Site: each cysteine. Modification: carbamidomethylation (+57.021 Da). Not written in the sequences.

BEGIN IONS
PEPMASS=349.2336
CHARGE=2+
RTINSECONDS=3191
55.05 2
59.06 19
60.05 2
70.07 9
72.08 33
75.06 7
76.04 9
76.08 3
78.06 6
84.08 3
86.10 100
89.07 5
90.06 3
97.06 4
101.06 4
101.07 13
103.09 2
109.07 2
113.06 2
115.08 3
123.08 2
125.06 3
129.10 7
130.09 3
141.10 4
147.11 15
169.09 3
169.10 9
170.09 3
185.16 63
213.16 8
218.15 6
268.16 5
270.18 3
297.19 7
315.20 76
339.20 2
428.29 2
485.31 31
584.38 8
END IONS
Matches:
* LVGLPAK (prob. 99%)
Modified residues: none | Precursor error: -1.1 ppm | Source protein: Uncharacterized protein (CHLRE_09g393200v5, A0A2K3DDD4) | Order not shown by the fragments: none
Fragment annotation:
  70.07 immonium P
  72.08 immonium V
  84.08 immonium K-NH3
  86.10 immonium L/I
  129.10 y1-H2O
  130.09 y1-NH3
  141.10 internal PA-CO
  147.11 y1
  169.10 internal PA
  185.16 a2
  213.16 b2
  218.15 y2
  268.16 internal GLP
  270.18 b3
  297.19 y3-H2O
  315.20 y3
  339.20 internal GLPA
  428.29 y4
  485.31 y5
  584.38 y6

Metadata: Sample species: Chlamydomonas reinhardtii. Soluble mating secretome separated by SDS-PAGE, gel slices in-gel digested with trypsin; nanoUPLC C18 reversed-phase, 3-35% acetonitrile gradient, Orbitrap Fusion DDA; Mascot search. Sample conditions: material: soluble secretome of mating gametes; extract: SDS-PAGE gel slice, tryptic digest. For digestion, trypsin was used. Instrument | Orbitrap Fusion.